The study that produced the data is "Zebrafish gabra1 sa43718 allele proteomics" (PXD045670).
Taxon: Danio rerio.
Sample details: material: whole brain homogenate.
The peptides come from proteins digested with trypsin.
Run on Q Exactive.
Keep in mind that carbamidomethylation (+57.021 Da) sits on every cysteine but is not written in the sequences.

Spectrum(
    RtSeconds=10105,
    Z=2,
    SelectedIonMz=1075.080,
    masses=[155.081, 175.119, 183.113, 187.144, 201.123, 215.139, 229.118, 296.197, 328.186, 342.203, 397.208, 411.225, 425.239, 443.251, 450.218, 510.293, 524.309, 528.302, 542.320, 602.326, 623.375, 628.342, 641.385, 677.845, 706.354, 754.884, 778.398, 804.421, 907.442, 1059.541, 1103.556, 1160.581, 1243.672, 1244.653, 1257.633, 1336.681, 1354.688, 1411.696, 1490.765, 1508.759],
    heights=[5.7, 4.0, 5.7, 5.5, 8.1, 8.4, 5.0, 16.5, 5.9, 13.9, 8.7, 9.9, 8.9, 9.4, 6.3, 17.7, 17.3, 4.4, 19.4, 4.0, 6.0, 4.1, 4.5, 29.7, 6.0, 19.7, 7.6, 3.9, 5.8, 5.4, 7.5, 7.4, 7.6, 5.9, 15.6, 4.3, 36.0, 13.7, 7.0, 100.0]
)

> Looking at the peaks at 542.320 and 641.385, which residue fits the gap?
The gap is 99.065, which matches valine (V), residue mass 99.068.

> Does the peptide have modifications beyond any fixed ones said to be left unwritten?
No modifications to list.

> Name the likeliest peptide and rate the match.
VTILDVPGPPGPVEASGISSEK
Posterior probability: 90%

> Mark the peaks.
y_16 (1508.76), y_14 (1354.69), y_14++ (677.85), y_16++ (754.88), b_5 (542.32), b_5-H2O (524.31), b_3-H2O (296.20), y_13 (1257.63), int ILD (342.20), y_15 (1411.70), int TILD (443.25), int LDVP (425.24), int PVEA (397.21), int TI (215.14), b_2 (201.12), y_8 (778.40), y_11 (1103.56), y_12 (1160.58), y_16-H2O (1490.77), y_4 (450.22), b_6-H2O (623.38), y_15++ (706.35), int LDV (328.19), y_9 (907.44), int PG (155.08), b_2-H2O (183.11), int TI-CO (187.14), int LD (229.12), b_6 (641.39), y_14-H2O (1336.68), y_17++ (804.42)

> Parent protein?
Titin isoform X1 (ttn.1, A0AC58GHJ4), residues 14790 to 14811.

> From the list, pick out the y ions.
y4, y8, y9, y11, y12, y13, y14, y15, y16 and y17.